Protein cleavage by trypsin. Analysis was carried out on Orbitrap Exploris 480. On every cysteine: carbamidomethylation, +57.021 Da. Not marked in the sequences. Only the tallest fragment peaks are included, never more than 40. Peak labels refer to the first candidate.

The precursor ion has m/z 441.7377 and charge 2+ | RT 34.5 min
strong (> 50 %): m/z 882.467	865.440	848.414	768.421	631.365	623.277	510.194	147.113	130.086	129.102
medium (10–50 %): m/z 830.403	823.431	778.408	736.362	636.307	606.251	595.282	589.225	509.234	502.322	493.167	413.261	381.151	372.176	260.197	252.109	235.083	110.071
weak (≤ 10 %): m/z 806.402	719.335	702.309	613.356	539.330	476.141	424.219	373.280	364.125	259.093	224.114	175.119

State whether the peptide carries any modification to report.
No, none.

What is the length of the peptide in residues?
Peptide length = 7 residues.

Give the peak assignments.
147.113 y(1) +K
260.197 y(2) +L
373.280 y(3) +I
502.322 y(4) +E
631.365 y(5) +E
768.421 y(6) +H
252.109 b(2) +NH
381.151 b(3) +E
510.194 b(4) +E
623.277 b(5) +I
736.362 b(6) +L
129.102 y(1)-H2O
130.086 y(1)-NH3
613.356 y(5)-H2O
235.083 b(2)-NH3
364.125 b(3)-NH3
493.167 b(4)-NH3
606.251 b(5)-NH3
719.335 b(6)-NH3
224.114 a(2)
595.282 a(5)
882.467 precursor
259.093 internal EE
372.176 internal EEI
509.234 internal HEEI
110.071 imm H

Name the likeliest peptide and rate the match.
NHEEILK
ID confidence: 99%

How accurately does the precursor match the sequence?
Error in ppm: +0.2 (calculated m/z 441.7376).